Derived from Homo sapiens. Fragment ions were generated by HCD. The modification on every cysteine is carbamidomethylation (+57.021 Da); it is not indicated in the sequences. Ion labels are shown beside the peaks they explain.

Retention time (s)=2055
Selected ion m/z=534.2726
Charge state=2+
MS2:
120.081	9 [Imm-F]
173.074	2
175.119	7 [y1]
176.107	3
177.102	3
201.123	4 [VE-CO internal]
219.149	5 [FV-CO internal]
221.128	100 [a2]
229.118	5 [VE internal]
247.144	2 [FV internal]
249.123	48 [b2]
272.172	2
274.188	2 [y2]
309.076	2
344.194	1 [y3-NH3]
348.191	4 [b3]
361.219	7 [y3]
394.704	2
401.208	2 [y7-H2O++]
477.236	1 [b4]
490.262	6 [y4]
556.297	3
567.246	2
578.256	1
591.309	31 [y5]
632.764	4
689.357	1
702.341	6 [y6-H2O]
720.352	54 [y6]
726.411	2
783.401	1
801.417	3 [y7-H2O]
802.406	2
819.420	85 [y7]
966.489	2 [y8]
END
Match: TFVETESVR - almost certain, 99%
Modified residues: none | Monoisotopic mass: 1066.5295 Da | Error: +1.1 ppm | Backbone bonds with an ion: 8 of 8 | Source protein: Coatomer subunit delta (ARCN1, P48444) | Protein positions: 47-55 | Organism: Homo sapiens | Neutral mass: 1066.531 Da | Residues the ladder does not order: none